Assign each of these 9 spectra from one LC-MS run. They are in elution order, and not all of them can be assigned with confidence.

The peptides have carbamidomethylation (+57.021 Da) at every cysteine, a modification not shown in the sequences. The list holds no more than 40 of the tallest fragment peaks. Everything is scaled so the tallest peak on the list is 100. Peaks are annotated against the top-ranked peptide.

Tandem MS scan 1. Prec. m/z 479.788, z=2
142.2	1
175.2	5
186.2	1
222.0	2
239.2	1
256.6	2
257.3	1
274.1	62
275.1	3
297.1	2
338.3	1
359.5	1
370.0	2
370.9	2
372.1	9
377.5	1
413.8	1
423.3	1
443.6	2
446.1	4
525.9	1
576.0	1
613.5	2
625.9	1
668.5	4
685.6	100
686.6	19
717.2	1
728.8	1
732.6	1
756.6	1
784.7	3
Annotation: 175.2: y1 +R, 274.1: y2 +V, 685.6: b6, 784.7: b7 +V, 668.5: b6-NH3, 686.6: b6 13C
Best match: EIKGKEVR
ID confidence: 0.30
Other candidates: LKEQTLAR (0.25)

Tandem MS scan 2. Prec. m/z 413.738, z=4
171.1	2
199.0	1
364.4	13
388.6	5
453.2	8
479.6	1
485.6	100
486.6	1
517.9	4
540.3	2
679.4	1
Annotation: 485.6: y4, 486.6: y4 13C
Best match: LHAALPARAEHPRGR
ID confidence: 0.60
Other candidates: -

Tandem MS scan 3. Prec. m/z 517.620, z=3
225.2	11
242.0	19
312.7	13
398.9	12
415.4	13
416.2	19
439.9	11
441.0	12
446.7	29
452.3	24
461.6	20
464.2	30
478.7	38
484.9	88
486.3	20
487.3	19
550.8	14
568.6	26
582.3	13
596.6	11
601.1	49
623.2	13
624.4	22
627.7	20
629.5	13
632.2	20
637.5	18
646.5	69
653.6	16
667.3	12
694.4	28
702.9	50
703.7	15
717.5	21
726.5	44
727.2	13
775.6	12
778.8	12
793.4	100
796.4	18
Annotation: 416.2: y4, 487.3: y5 +A, 624.4: y6 +H, 312.7: y6^2, 796.4: y8 +GD, 398.9: y8^2, 601.1: y11^2 +YLK, 726.5: y14^2 +GGH, 484.9: y14^3, 464.2: b9^2, 568.6: b11^2 +HA, 646.5: b13^2 +GV, 702.9: b14^2 +L, 637.5: b13-H2O^2, 486.3: a5
Best match: VGGHYLKGDHAGVLK
ID confidence: 0.99
Other candidates: -

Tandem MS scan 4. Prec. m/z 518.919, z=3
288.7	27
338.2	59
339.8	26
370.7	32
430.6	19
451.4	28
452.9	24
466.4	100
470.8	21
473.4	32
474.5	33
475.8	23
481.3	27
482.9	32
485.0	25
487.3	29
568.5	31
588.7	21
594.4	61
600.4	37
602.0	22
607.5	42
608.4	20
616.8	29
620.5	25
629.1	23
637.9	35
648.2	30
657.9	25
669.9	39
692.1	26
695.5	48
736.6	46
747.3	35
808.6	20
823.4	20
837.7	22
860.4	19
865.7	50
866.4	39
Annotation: 466.4: y3 +YQR, 594.4: y4 +Q, 695.5: y5 +T, 808.6: y6 +I, 485.0: y7^2 +C, 747.3: b6, 860.4: b7 +I, 430.6: b7^2, 481.3: b8^2 +T
Best match: VVEQMCITQYQR
ID confidence: 0.90
Other candidates: -

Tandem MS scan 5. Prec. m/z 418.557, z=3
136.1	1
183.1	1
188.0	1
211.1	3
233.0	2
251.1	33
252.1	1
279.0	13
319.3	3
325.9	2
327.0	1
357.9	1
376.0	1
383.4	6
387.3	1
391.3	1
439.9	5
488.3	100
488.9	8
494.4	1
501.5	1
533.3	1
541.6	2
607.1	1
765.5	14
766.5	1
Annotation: 765.5: y7, 439.9: y8^2 +L, 488.3: y9^2 +P, 279.0: b2 +DY, 251.1: a2, 766.5: y7 13C
Best match: DYPLPDVAHVK
ID confidence: 0.80
Other candidates: -

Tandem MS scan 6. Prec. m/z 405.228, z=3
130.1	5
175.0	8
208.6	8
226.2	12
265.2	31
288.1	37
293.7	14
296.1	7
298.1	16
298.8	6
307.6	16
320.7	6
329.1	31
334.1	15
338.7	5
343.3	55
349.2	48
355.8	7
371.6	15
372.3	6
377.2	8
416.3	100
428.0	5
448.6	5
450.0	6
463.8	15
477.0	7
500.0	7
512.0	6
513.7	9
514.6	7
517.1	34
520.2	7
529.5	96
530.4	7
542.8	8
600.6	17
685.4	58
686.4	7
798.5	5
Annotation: 175.0: y1 +R, 288.1: y2 +I, 416.3: y3 +Q, 208.6: y3^2, 529.5: y4 +L, 265.2: y4^2, 600.6: y5 +A, 349.2: y6^2 +P, 517.1: b4, 307.6: b5^2 +P, 685.4: b6 +A, 343.3: b6^2, 798.5: b7 +L, 463.8: b8^2 +Q, 520.2: b9^2 +I, 226.2: b2-H2O, 298.8: b5-H2O^2, 334.1: b6-H2O^2, 530.4: y4 13C, 686.4: b6 13C
Best match: DKWSPALQIR
ID confidence: 0.90
Other candidates: ETSPNRIGLAR (0.05)

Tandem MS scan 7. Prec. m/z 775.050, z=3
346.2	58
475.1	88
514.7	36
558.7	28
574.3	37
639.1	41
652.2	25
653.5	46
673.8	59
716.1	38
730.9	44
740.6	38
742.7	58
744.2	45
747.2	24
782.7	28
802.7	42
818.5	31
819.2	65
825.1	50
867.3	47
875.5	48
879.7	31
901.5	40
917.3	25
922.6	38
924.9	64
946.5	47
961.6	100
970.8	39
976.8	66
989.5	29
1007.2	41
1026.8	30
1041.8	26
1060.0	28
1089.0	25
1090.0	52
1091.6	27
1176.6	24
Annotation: 346.2: y3 +QAK, 475.1: y4 +E, 574.3: y5 +V, 744.2: y7 +GL, 961.6: y20^2, 639.1: b14^2, 819.2: b18^2, 924.9: b20^2 +LV, 989.5: b21^2 +E, 875.5: y8 or b19^2, 1089.0: b23^2 or y23-H2O^2
Best match: QTTAPATMSTAASGATMGLVEQAK
ID confidence: 0.90
Other candidates: -

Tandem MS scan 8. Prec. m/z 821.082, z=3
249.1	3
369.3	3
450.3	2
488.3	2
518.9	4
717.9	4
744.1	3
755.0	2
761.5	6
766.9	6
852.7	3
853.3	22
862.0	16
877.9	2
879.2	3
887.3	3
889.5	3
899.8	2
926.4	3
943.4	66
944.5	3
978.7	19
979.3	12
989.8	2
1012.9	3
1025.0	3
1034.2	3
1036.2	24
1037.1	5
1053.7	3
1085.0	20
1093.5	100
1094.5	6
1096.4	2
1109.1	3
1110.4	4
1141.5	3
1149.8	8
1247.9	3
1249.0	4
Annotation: 1247.9: y10, 978.7: y16^2, 1036.2: y17^2 +D, 1093.5: y18^2 +N, 1149.8: y19^2 +L, 853.3: y14-NH3^2, 488.3: b4-H2O, 1085.0: b18-H2O^2, 249.1: a2, 943.4: y15^2 or b15-H2O^2
Best match: YLNDAYQCADVIWQYGLLKK
ID confidence: 0.90
Other candidates: -

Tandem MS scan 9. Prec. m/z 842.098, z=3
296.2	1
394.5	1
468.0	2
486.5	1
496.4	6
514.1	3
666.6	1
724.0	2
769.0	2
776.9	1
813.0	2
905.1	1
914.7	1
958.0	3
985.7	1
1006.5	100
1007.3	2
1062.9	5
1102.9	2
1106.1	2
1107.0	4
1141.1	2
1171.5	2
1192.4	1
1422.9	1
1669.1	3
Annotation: 1006.5: y18^2, 1062.9: y19^2 +L, 514.1: b5, 496.4: b5-H2O
Best match: SPESLPSPAVEDIVMEWEGKVPK
ID confidence: 0.60
Other candidates: -

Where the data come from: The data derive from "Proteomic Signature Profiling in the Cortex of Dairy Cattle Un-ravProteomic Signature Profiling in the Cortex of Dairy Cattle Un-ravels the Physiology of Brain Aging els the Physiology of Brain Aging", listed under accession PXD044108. The sample derives from Bos taurus. Conditions of this sample: material: brain cortex; health: healthy; treatment: adult (7-12 years). Protease for the digest: trypsin. These are CID spectra acquired on LTQ Orbitrap. Fragment tolerance: 0.5 m/z.